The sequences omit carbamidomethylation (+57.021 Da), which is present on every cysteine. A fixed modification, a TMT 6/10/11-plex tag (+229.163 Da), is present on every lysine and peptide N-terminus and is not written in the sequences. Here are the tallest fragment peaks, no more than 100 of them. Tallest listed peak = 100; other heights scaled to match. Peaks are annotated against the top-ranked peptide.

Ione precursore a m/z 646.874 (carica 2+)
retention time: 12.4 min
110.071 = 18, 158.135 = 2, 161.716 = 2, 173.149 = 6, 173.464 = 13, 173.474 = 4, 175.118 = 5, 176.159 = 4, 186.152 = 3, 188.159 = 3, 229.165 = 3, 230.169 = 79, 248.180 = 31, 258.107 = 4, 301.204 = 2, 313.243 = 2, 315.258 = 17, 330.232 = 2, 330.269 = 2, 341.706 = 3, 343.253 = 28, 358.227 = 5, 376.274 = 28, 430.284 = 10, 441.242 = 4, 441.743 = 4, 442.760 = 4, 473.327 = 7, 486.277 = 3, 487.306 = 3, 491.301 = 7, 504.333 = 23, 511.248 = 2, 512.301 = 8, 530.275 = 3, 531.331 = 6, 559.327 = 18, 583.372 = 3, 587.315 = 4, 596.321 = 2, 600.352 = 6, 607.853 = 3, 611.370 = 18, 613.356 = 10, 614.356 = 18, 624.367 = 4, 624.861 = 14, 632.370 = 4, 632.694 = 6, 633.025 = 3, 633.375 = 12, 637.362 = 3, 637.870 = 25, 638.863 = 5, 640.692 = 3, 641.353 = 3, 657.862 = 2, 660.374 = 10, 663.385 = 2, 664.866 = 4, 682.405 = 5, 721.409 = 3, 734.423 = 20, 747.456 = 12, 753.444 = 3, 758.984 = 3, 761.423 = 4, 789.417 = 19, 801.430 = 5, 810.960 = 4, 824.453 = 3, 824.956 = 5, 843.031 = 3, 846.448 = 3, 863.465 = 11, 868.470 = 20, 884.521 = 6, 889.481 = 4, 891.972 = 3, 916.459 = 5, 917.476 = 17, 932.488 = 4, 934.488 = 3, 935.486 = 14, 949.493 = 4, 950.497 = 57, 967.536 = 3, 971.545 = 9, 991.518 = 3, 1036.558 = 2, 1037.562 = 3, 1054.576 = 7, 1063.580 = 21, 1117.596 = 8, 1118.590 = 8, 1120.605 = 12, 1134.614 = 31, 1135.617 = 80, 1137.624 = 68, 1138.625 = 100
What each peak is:
376.274,y1+
504.333,y2+
633.375,y3+
734.423,y4+
863.465,y5+
950.497,y6+
343.253,b1+
430.284,b2+
559.327,b3+
660.374,b4+
789.417,b5+
917.476,b6+
487.306,y2-NH3+
932.488,y6-H2O+
315.258,a1+
531.331,a3+
761.423,a5+
889.481,a6+
637.870,p-H2O++
230.169,intact tag
Sequence: LSETEQK
Posterior probability: 99%
Alternatives: nothing close
Modified residues: only the fixed ones; Calculated monoisotopic mass: 1291.7389 Da; Bonds covered: 6 of 6; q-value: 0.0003; Organism: Chaetomium thermophilum; Neutral mass: 1291.733 Da

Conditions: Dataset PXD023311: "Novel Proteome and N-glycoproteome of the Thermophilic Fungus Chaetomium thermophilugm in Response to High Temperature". The sample was sourced from Thermochaetoides thermophila. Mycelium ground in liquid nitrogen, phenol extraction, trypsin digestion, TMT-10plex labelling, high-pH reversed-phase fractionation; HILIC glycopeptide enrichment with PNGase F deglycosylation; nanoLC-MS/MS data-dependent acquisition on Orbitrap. Sample conditions: strain: CGMCC 3.17990; material: mycelium; medium: CCM medium; time: 3 days growth; temperature: 30, 50 and 55 °C mixed in one TMT set; fraction: 8. The digesting enzyme was trypsin. MS2 spectra: HCD, acquired on Q Exactive Plus.